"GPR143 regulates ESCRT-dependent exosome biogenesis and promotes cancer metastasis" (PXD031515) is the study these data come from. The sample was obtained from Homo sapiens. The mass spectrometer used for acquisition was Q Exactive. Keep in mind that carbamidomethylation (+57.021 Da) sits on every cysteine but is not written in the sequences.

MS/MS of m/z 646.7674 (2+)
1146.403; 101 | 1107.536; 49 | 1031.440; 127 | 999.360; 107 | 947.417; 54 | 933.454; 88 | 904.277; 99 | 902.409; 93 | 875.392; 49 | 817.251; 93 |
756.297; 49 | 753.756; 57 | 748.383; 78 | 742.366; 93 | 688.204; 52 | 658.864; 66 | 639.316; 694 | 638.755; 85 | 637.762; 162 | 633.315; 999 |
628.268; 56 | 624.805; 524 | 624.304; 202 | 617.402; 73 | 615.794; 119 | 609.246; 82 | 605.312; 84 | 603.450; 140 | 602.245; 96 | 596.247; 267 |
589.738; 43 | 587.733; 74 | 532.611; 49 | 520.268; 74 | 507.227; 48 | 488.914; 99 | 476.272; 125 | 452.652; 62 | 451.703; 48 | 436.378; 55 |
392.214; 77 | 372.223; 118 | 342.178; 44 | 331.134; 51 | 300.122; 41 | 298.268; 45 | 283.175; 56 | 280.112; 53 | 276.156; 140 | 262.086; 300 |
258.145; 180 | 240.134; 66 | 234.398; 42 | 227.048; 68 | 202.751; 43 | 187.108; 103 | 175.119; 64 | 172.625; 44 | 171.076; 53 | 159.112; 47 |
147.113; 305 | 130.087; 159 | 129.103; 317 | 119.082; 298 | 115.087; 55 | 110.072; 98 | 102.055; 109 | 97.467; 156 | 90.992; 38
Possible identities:
1) TCECHESIEK: confident
PTMs: only the fixed ones
Elemental formula: C50H81N15O21S2
Precursor error: +2.3 ppm
Matched intensity: 39%
Cleavages seen: 9 of 9
Protein's organism: Homo sapiens
Measured neutral mass: 1291.520 Da
Order taken from the database: none
Fragment matches:
* 102.055 = imm(E)
* 110.072 = imm(H)
* 129.103 = y1-H2O
* 130.087 = y1-NH3
* 147.113 = y1
* 258.145 = y2-H2O
* 262.086 = b2
* 276.156 = y2
* 372.223 = y3-NH3
* 451.703 = y7^2
* 452.652 = b7^2
* 476.272 = y4
* 507.227 = y8-H2O^2
* 587.733 = y9-NH3^2
* 596.247 = y9^2
* 605.312 = y5
* 637.762 = prec-H2O^2
* 688.204 = b5
* 742.366 = y6
* 817.251 = b6
* 902.409 = y7
* 904.277 = b7
* 999.360 = b8-H2O
* 1031.440 = y8
* 1146.403 = b9